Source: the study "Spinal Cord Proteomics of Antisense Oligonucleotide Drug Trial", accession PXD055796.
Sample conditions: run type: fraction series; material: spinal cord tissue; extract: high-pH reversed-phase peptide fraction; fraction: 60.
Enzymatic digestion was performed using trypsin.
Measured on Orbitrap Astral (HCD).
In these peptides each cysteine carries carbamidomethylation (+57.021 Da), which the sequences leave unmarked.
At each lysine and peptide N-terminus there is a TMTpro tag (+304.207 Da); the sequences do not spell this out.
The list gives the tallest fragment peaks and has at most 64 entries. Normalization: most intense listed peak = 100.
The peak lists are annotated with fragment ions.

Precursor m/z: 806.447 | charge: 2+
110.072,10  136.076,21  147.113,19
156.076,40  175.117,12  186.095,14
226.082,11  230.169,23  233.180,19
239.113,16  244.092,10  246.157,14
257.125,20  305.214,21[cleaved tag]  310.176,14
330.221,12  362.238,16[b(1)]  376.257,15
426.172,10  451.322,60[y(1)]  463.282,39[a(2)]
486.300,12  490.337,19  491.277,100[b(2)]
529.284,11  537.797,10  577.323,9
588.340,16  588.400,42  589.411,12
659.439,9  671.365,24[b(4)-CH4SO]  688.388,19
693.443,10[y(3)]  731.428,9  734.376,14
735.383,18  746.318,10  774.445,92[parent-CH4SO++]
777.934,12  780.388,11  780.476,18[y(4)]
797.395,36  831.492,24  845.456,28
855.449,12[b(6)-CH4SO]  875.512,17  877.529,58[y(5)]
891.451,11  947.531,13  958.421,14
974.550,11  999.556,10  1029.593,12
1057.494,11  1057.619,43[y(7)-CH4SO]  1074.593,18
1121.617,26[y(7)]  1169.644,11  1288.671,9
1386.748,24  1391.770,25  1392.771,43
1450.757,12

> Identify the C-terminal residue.
Lysine (K)

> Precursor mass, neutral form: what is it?
Result 1610.879 Da; calc: (m/z − 1.00728) × 2.

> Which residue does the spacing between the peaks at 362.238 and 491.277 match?
The residue mass of glutamate (E) is 129.043, which matches the gap of 129.039.

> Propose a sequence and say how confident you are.
GEPM[+15.9949]PSELK, 0.99

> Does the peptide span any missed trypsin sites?
Count: 0.